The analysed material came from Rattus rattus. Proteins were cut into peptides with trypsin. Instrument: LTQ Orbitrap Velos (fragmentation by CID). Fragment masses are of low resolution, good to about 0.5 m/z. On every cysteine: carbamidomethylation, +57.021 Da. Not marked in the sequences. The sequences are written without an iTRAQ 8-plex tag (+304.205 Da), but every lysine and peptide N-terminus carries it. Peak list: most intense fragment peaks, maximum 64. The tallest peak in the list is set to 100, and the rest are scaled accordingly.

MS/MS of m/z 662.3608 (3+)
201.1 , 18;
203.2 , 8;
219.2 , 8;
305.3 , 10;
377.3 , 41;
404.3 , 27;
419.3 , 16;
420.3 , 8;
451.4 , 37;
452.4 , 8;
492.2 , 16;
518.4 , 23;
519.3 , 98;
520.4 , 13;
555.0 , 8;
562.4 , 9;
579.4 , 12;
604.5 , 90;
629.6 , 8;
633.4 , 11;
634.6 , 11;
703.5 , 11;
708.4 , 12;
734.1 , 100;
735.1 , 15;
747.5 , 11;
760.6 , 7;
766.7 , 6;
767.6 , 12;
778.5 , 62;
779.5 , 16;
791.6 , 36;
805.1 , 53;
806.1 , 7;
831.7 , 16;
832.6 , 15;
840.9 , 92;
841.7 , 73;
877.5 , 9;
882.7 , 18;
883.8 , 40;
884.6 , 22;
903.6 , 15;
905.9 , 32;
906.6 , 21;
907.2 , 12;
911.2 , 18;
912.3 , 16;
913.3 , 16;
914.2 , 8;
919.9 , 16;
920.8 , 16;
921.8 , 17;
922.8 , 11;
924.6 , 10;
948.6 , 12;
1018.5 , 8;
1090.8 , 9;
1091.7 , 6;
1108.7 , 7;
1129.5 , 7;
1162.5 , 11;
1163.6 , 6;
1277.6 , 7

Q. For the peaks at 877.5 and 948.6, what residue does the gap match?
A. Observed 71.1, residue mass 71.0, matched to alanine (A).

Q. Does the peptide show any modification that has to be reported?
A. No modification to report.

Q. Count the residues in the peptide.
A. Number of residues: 13.

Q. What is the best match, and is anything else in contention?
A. VDGSDVALKDSDR (0.99)

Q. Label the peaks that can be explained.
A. y3 +SDR = 377.3, y4 +D = 492.2, y5 +K = 924.6, y7 +AL = 1108.7, y7 2+ = 555.0, y8 2+ +V = 604.5, y11 2+ +GSD = 734.1, y12 2+ +D = 791.6, b1 +V = 404.3, b5 = 778.5, b6 +V = 877.5, b7 +A = 948.6, b9 2+ +LK = 747.5, b10 2+ +D = 805.1, b12 2+ +SD = 905.9, b5-H2O = 760.6, b2 or y6 2+ = 519.3, b5 iso1 = 779.5

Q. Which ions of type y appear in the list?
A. y3, y4, y5, y7, y8, y11 and y12.

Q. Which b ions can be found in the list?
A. b1, b5, b6, b7, b9, b10 and b12.

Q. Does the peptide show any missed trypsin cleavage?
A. 1, C-terminal to K9.